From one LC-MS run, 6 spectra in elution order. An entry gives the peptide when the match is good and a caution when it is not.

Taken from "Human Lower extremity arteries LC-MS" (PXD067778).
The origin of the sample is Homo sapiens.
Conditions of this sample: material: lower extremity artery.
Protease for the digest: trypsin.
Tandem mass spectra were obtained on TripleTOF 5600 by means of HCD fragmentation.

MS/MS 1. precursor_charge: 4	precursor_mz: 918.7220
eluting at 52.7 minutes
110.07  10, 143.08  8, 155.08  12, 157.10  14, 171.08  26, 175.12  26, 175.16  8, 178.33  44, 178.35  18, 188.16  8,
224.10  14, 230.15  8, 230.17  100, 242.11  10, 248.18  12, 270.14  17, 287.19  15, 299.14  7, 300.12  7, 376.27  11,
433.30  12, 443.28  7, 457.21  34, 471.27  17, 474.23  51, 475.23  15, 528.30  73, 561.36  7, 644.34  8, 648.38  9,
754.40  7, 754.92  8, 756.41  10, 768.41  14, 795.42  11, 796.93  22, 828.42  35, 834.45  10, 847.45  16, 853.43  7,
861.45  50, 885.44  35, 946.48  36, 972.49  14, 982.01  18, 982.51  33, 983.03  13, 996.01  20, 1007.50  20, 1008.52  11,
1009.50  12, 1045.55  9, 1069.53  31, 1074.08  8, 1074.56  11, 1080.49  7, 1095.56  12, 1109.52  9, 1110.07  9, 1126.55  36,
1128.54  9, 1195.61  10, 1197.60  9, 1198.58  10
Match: (tmt)-GPSGPP(ox)GPDGNK(tmt)GEP(ox)GVVGAVGTAGPSGPSGLP(ox)GER (medium)
Peak labels:
- internal-P(ox)G-CO, 143.08
- internal-GP, 155.08
- internal-GV, 157.10
- internal-P(ox)G, 171.08
- y1, 175.12
- internal-PSG-H2O, 224.10
- intact tag, 230.17
- internal-PSG, 242.11
- internal-P(ox)GV, 270.14
- b1, 287.19
- internal-GEP(ox), 300.12
- a3, 443.28
- y4-NH3, 457.21
- b3, 471.27
- y4, 474.23
- b4, 528.30
- y6, 644.34
- b12²⁺, 768.41
- b7, 795.42
- b13²⁺, 796.93
- y8, 828.42
- b14²⁺, 861.45
- y9, 885.44
- b16²⁺, 946.48
- y10, 972.49
- b17²⁺, 996.01
- b9, 1007.50
- b18²⁺, 1045.55
- y11, 1069.53
- y12-NH3, 1109.52
- y12, 1126.55

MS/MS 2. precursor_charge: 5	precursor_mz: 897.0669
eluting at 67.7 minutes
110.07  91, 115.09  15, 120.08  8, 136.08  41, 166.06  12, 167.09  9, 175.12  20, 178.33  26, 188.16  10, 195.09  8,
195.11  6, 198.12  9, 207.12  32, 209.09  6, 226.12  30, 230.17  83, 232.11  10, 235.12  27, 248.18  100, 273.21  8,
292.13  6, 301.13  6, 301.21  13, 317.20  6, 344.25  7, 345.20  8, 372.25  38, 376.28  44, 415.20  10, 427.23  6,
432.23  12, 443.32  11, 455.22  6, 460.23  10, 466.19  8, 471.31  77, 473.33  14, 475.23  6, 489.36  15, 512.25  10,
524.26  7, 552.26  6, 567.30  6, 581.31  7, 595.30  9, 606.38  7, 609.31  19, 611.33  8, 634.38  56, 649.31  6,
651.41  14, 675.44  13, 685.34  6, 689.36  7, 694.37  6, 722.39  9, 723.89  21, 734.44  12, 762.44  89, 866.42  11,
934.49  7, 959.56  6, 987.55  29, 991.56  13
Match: (tmt)-AAVYQPQPHPQPPPYGHC(cam)VTDSGVVYSVGMQWLK(tmt)TQ (low)
Peak labels:
- immonium H, 110.07
- immonium Y, 136.08
- intact tag, 230.17
- a1, 273.21
- b1, 301.21
- a2, 344.25
- b2, 372.25
- internal-PPYG, 415.20
- a3, 443.32
- internal-PQPH, 460.23
- b3, 471.31
- internal-PPPYG, 512.25
- internal-PPYGH, 552.26
- a4, 606.38
- b9²⁺, 611.33
- b4, 634.38
- internal-PPPYGH, 649.31
- internal-PQPHPQ, 685.34
- b11²⁺, 723.89
- a5, 734.44
- b5, 762.44
- a7, 959.56
- b7, 987.55

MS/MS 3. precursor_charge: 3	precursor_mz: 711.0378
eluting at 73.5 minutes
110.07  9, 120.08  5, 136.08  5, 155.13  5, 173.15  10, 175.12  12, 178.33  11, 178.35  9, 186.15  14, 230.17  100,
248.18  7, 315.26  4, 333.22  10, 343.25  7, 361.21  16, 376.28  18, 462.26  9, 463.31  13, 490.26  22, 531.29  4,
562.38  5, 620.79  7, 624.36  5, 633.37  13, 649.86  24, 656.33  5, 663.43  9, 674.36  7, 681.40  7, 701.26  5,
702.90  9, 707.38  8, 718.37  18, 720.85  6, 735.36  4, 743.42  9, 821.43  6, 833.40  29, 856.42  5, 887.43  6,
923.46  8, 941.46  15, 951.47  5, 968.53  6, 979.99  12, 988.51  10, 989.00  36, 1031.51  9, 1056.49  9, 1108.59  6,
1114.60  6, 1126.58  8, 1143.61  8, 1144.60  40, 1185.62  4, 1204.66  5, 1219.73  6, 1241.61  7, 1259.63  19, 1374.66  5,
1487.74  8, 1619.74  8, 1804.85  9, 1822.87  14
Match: (tmt)-MEIDDLASNVETVSK(tmt) and a sodium ion in place of a proton (+21.982 Da), position not fixed by the fragments (fairly high)
Peak labels:
- intact tag, 230.17
- a1, 333.22
- b1, 361.21
- y1, 376.28
- a2, 462.26
- y2, 463.31
- b2, 490.26
- y3, 562.38
- y10²⁺, 649.86
- y4, 663.43
- y11²⁺, 707.38
- b4, 718.37
- y13²⁺, 821.43
- b5, 833.40
- y8, 1114.60
- y9, 1185.62

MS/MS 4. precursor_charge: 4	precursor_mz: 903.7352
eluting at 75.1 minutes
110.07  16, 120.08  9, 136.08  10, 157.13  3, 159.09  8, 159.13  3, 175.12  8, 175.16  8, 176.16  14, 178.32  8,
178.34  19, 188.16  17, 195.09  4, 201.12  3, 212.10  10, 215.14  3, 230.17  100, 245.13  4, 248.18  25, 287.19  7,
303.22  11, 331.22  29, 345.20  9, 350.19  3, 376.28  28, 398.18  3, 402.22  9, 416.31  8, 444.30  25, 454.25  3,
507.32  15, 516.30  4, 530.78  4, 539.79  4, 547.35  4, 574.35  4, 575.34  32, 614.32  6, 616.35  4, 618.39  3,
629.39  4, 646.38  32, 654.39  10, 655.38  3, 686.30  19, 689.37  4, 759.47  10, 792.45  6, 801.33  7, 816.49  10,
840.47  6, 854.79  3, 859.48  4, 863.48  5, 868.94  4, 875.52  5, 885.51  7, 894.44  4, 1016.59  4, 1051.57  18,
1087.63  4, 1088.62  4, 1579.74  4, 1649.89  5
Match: (tmt)-TLMALGSLAVTK(tmt)N(deam)DGHYRGDPNWFMK(tmt) picked at isotope +1 (medium); (tmt)-TLMALGSLAVTK(tmt)NDGHYRGDPNWFMK(tmt) picked at isotope +2 (very low)
Either deamidation, or the instrument picked a heavier isotope.
Peak labels (top candidate):
- immonium H, 110.07
- immonium F, 120.08
- immonium Y, 136.08
- immonium W, 159.09
- internal-GH, 195.09
- internal-SL, 201.12
- internal-PN, 212.10
- intact tag, 230.17
- internal-LM, 245.13
- a1, 303.22
- b1, 331.22
- y1, 376.28
- internal-PNW, 398.18
- a2, 416.31
- b2, 444.30
- y2, 507.32
- a3, 547.35
- b3, 575.34
- a4, 618.39
- b4, 646.38
- y3, 654.39
- internal-TK(tmt)N(deam)D, 689.37
- b5, 759.47
- b6, 816.49
- y4, 840.47
- y12²⁺, 868.94
- b7-H2O, 885.51
- b8, 1016.59
- y6, 1051.57
- b9, 1087.63

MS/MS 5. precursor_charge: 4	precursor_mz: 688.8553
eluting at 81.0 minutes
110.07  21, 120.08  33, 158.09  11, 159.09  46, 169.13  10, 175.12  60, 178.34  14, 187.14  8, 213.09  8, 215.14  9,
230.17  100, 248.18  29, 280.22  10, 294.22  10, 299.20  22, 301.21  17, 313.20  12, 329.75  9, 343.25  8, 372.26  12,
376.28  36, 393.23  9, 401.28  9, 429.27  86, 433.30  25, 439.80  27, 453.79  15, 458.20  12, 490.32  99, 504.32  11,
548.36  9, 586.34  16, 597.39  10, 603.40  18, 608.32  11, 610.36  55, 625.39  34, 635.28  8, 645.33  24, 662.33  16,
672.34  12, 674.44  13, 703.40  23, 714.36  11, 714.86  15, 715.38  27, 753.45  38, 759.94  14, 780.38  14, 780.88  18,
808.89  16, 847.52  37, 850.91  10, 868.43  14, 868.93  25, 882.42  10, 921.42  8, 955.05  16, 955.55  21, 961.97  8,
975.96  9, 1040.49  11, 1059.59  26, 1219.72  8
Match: (tmt)-AQPVQVAEGSEPDGFWEALGGK(tmt) plus a sodium ion in place of a proton (+21.982 Da), site not determined (fairly high)
Peak labels:
- immonium F, 120.08
- immonium W, 159.09
- intact tag, 230.17
- b1, 301.21
- y1, 376.28
- b2, 429.27
- y2, 433.30
- y3, 490.32
- a4, 597.39
- y4, 603.40
- b4, 625.39
- y5, 674.44
- y11²⁺, 714.36
- y11²⁺ isotope, 714.86
- b5, 753.45
- y14²⁺, 850.91

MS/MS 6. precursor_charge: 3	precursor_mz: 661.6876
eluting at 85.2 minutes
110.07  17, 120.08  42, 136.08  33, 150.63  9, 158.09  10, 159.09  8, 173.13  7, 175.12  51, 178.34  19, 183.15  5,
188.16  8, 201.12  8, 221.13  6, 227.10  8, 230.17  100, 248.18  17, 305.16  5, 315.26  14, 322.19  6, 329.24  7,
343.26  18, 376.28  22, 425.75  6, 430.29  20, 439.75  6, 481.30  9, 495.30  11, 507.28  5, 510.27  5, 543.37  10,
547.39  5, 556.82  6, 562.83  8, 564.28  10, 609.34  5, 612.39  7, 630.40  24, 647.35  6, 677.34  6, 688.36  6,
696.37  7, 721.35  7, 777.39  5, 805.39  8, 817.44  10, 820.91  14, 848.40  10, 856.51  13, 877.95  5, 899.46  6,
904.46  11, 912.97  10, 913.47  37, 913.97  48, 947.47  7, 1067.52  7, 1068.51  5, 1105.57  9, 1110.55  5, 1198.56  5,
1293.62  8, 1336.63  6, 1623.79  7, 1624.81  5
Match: (tmt)-ISLSPEYVFSVSTFR plus a sodium ion in place of a proton (+21.982 Da), site not determined (fairly high)
Peak labels:
- immonium F, 120.08
- immonium Y, 136.08
- y1-NH3, 158.09
- y1, 175.12
- intact tag, 230.17
- y2-NH3, 305.16
- a1, 315.26
- y2, 322.19
- b1, 343.26
- b2, 430.29
- y4, 510.27
- b3, 543.37
- y5, 609.34
- b4-H2O, 612.39
- b4, 630.40
- y11²⁺, 677.34
- y6, 696.37
- y13²⁺, 777.39
- y14²⁺, 820.91
- y9, 1105.57
- y11-NH3, 1336.63
- y14-NH3, 1623.79